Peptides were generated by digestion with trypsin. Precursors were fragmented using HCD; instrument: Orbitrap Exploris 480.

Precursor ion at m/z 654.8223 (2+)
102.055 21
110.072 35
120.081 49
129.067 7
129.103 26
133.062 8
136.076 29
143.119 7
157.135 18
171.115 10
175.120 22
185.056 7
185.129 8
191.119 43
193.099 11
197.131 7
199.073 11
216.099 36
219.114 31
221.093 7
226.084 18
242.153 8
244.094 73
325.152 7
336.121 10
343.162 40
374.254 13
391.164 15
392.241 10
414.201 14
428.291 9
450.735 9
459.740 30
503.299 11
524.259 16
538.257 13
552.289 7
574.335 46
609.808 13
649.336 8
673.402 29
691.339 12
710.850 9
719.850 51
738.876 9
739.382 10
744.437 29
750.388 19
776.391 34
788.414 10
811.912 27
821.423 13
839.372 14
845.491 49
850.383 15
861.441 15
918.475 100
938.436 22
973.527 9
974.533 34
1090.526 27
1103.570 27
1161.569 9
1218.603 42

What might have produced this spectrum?
#1 FAGDPATMETIR - 0.99

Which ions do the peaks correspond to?
y1 175.120
y5 649.336
y6 750.388
y7 821.423
y8 918.475
y8^2 459.740
y10 1090.526
y11 1161.569
b2 219.114
b4 391.164
y8-18^2 450.735
a2 191.119
internal AGD 244.094
imm E 102.055
imm F 120.081

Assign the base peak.
The peak at m/z 918.475 is the ion y8, which here means the last 8 residues (PATMETIR), charge 1+.

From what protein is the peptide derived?
Threonine synthase (SAMN02745219_00187, A0A1M6ALV0, Desulfofundulus thermosubterraneus), residues 376 to 387.

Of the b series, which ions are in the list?
b2 and b4.

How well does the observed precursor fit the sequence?
The deviation from the calculated m/z of 654.8163 is +9.2 ppm.